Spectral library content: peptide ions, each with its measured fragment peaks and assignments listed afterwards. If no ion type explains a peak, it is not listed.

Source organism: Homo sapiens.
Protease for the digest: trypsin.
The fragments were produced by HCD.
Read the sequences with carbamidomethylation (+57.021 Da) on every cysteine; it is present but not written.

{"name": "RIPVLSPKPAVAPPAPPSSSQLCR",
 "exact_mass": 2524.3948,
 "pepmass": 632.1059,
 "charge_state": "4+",
 "data": [[175.1190, 0.038, "y1"], [195.1125, 0.022, "internal PP"], [213.1585, 0.020, "internal VL"], [266.1501, 0.100, "internal APP"], [268.1663, 0.030, "internal PAV"], [270.1920, 0.031, "b2"], [339.2026, 0.021, "internal PAVA"], [448.2317, 0.016, "y3"], [466.3167, 0.025, "b4"], [467.7231, 0.148, "y8++"], [507.2446, 0.022, "y9-H2O++"], [516.2506, 1.000, "y9++"], [564.3490, 0.062, "internal PKPAVA"], [579.3936, 0.089, "b5"], [615.3909, 0.276, "b12++"], [648.8176, 0.026, "y12++"], [663.9175, 0.022, "b13++"], [666.4276, 0.114, "b6"], [712.4454, 0.033, "b14++"], [747.9613, 0.442, "b15++"], [750.3546, 0.026, "y6"], [763.4730, 0.096, "b7"], [837.3913, 0.074, "y7"], [934.4363, 0.373, "y8"], [1031.4872, 0.162, "y9"], [1102.5330, 0.027, "y10"], [1158.7325, 0.018, "b11"], [1199.5946, 0.019, "y11"], [1229.7823, 0.032, "b12"]]}
How sure: very strong, 99%

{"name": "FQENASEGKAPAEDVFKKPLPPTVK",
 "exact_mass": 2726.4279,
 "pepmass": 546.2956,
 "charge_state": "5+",
 "data": [[257.1599, 0.074, "internal GKA"], [259.1067, 0.173, "b2-NH3"], [271.1706, 0.382, "y5++"], [276.1340, 0.641, "b2"], [405.1758, 0.068, "b3"], [413.1642, 0.221, "internal PAED"], [440.2836, 0.067, "y8++"], [444.2828, 0.406, "y4"], [456.9431, 0.074, "y12+++"], [519.2184, 0.170, "b4"], [523.2415, 0.058, "b10-NH3++"], [541.3315, 1.000, "y5"], [542.8840, 0.070, "precursor-NH3^5"], [543.0869, 0.066, "precursor-NH3^5 iso1"], [555.9926, 0.269, "y15+++"], [577.8650, 0.176, "y10++"], [590.2515, 0.082, "b5"], [627.3982, 0.211, "y11++"], [680.3199, 0.232, "b13++"], [684.9127, 0.226, "y12++"], [685.4138, 0.256, "y12++ iso1"], [713.3939, 0.409, "y20+++"], [737.0741, 0.202, "y21+++"], [749.4295, 0.193, "y13++"], [751.4744, 0.585, "y7"], [784.9500, 0.078, "y14++"], [833.4834, 0.487, "y15++"], [868.9926, 0.203, "y16++"], [879.5523, 0.171, "y8"], [1044.4856, 0.080, "b10-H2O"]]}
How sure: very strong, 99%

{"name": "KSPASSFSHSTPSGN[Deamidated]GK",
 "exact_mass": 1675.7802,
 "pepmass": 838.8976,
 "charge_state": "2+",
 "data": [[129.1023, 0.926, "y1-H2O"], [141.1021, 0.109, "internal PA-CO"], [147.1128, 0.128, "y1"], [157.0970, 0.137, "internal SP-CO"], [169.0971, 0.200, "internal PA"], [185.0920, 0.091, "internal SP"], [186.1235, 0.088, "y2-H2O"], [187.1082, 0.048, "y2-NH3"], [198.1236, 0.109, "b2-H2O"], [204.1342, 0.618, "y2"], [216.1337, 0.136, "b2"], [238.1184, 0.105, "internal SPA-H2O"], [256.1290, 0.246, "internal SPA"], [319.1603, 0.261, "y3"], [343.1604, 0.133, "internal SPAS"], [357.1396, 0.214, "internal PSGN[Deamidated]"], [376.1826, 0.339, "y4"], [445.2063, 0.072, "y5-H2O"], [463.2140, 0.168, "y5"], [490.2279, 0.066, "internal PASSF"], [542.2561, 0.154, "y6-H2O"], [560.2676, 1.000, "y6"], [577.2627, 0.071, "internal PASSFS"], [595.2535, 0.086, "y12-NH3++"], [643.3068, 0.097, "y7-H2O"], [661.3155, 0.298, "y7"], [731.3362, 0.207, "y15++"], [748.3476, 0.301, "y8"], [885.4039, 0.239, "y9"], [901.4499, 0.081, "a9"], [911.4421, 0.048, "b9-H2O"], [929.4458, 0.078, "b9"], [972.4352, 0.241, "y10"], [1099.5139, 0.096, "b11-H2O"], [1117.5223, 0.046, "b11"], [1119.5063, 0.136, "y11"], [1206.5343, 0.147, "y12"], [1293.5719, 0.189, "y13"], [1364.5959, 0.092, "y14"], [1461.6541, 0.116, "y15"], [1462.6641, 0.128, "y15 iso1"], [1473.6481, 0.054, "b15"], [1548.6917, 0.090, "y16"]]}
How sure: very strong, 99%

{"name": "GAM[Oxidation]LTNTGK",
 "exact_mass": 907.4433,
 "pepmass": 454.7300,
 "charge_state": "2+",
 "data": [[74.0608, 0.218, "imm. T"], [84.0813, 0.455, "imm. K-NH3"], [86.0971, 0.442, "imm. L/I"], [87.0557, 0.047, "imm. N"], [101.0713, 0.614, "a2"], [129.0660, 0.493, "b2"], [129.1022, 0.527, "y1-H2O"], [130.0863, 0.086, "y1-NH3"], [147.1124, 0.240, "y1"], [186.1242, 0.072, "y2-H2O"], [204.1342, 0.170, "y2"], [212.1026, 0.096, "b3-CH4SO"], [233.1309, 0.273, "internal M[Oxidation]L-CO"], [261.1271, 0.147, "internal M[Oxidation]L"], [276.1007, 0.557, "b3"], [305.1811, 0.314, "y3"], [358.7000, 0.743, "y7-CH4SO++"], [381.6938, 0.055, "y7-H2O++"], [390.7007, 0.367, "y7++"], [419.2231, 0.242, "y4"], [422.7293, 0.603, "precursor-CH4SO++"], [426.2347, 0.055, "b5-CH4SO"], [503.2498, 0.061, "y5-NH3"], [520.2721, 0.888, "y5"], [633.3557, 1.000, "y6"], [716.3878, 0.231, "y7-CH4SO"], [780.3887, 0.202, "y7"]]}
How sure: very strong, 99%

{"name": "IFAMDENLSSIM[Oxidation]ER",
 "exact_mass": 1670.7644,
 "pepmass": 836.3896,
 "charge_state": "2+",
 "data": [[120.0811, 0.618, "imm. F"], [175.1191, 0.083, "y1"], [191.1191, 0.071, "internal FA-CO"], [203.0858, 0.079, "internal AM"], [219.1128, 0.081, "internal FA"], [233.1653, 0.899, "a2"], [245.0776, 0.081, "internal DE"], [247.0771, 0.054, "internal MD"], [261.1606, 1.000, "b2"], [304.1628, 0.074, "y2"], [332.1980, 0.690, "b3"], [387.1984, 0.094, "y3-CH4SO"], [451.1964, 0.309, "y3"], [465.1802, 0.067, "internal FAMD"], [500.2858, 0.099, "y4-CH4SO"], [564.2828, 0.109, "y4"], [587.3153, 0.221, "y5-CH4SO"], [651.3159, 0.309, "y5"], [674.3538, 0.707, "y6-CH4SO"], [738.3469, 0.805, "y6"], [787.4312, 0.229, "y7-CH4SO"], [851.4268, 0.103, "y7"], [901.4765, 0.252, "y8-CH4SO"], [965.4694, 0.099, "y8"], [1030.5242, 0.232, "y9-CH4SO"], [1094.5192, 0.112, "y9"], [1145.5438, 0.221, "y10-CH4SO"]]}
How sure: very strong, 99%